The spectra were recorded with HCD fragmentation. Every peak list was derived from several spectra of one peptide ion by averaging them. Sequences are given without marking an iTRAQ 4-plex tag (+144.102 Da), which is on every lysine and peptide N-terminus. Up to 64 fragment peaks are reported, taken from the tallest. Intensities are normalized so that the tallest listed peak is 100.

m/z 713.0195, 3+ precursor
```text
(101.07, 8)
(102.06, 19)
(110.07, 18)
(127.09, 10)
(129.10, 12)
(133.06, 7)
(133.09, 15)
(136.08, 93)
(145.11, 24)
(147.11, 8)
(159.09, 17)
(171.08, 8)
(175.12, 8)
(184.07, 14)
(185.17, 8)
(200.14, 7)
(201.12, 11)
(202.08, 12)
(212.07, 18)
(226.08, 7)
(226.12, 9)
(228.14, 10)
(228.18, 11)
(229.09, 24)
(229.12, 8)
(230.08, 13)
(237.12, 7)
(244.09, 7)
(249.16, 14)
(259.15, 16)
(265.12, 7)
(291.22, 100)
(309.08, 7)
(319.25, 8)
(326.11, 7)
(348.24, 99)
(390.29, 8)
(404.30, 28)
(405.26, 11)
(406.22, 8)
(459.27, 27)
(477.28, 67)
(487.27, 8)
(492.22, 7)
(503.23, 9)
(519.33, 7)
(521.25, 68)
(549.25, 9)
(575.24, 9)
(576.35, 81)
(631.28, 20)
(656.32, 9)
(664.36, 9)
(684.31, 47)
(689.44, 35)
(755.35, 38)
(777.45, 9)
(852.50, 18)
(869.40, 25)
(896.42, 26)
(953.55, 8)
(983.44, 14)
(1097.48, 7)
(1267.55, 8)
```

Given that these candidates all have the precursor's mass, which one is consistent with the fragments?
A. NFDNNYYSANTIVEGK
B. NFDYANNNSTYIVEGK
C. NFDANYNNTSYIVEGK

Pick B, NFDYANNNSTYIVEGK.

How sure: high, 99%
Peaks accounted for: y1+ (291.22), y2+ (348.24), y3+ (477.28), y4+ (576.35), y5+ (689.44), y6+ (852.50), y7+ (953.55), b1+ (259.15), b2+ (406.22), b3+ (521.25), b4+ (684.31), b5+ (755.35), b6+ (869.40), b7+ (983.44), b8+ (1097.48), y3-H2O+ (459.27), b10-H2O+ (1267.55), a4+ (656.32), internal NS-H2O (184.07), internal VE-CO (201.12), internal NS (202.08), internal NN (229.09), internal VE (229.12), internal TY-CO (237.12), internal TY (265.12), Imm-E (102.06), Imm-Y (136.08), whole tag (145.11)